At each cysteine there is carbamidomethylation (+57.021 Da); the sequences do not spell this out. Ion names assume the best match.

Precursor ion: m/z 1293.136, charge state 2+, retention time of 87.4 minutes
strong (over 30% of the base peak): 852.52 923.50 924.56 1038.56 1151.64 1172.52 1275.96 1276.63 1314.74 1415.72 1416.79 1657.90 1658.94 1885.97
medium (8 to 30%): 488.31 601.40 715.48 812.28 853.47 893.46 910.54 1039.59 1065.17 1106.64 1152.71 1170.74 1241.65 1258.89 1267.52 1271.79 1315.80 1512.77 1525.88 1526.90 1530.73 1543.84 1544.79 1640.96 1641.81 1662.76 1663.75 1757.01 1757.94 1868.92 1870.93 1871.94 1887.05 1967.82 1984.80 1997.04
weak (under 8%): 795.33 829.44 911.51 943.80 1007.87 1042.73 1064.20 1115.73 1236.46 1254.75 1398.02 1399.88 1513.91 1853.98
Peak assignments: y4 488.31; y5 601.40; y6 715.48; y7 852.52; y8 923.50; y9 1038.56; y10 1151.64; y11 1314.74; y12 1415.72; y13 1543.84; y14 1657.90; y15 1757.01; y16 1885.97; y16^2 943.80; y17^2 1007.87; y20^2 1172.52; y21^2 1236.46; b7 829.44; b10 1170.74; b14 1662.76; b16 1870.93; b17 1984.80; y13-18 1525.88; y16-17 1868.92; y17-18 1997.04; b7-17 812.28; b8-18 910.54; b11-17 1254.75; b13-17 1530.73; b16-17 1853.98; b17-17 1967.82; y7 isotope 853.47; y8 isotope 924.56; y9 isotope 1039.59; y10 isotope 1152.71; y11 isotope 1315.80; y12 isotope 1416.79; y14 isotope 1658.94; b14 isotope 1663.75; y15 isotope 1757.94; b16 isotope 1871.94; y16 isotope 1887.05
Peptide matches:
#1 NQNTIEEVNQTYIDAHNIDVVR [confident, 99%]
Monoisotopic mass: 2584.2518 Da
Matched intensity: 75%
Bonds covered: 16 of 21
Protein: Lipoate--protein ligase 1 (SAV1028, A0A0H3JR16)
Residues: 47-68
Protein's organism: Staphylococcus aureus
Neutral mass: 2584.257 Da

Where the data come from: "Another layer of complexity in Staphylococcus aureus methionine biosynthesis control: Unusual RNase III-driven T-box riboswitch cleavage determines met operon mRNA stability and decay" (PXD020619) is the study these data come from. Sample species: Staphylococcus aureus subsp. aureus str. Newman. Sample conditions: strain: Newman; material: cells; medium: chemically defined medium without methionine; treatment: methionine addition after methionine deprivation; dose: 10 mM methionine; time: 240 min after methionine addition; method: Orbitrap Elite, label-free. The digesting enzyme was trypsin. Precursor fragmentation: CID. Fragment m/z values are accurate only to about 0.5.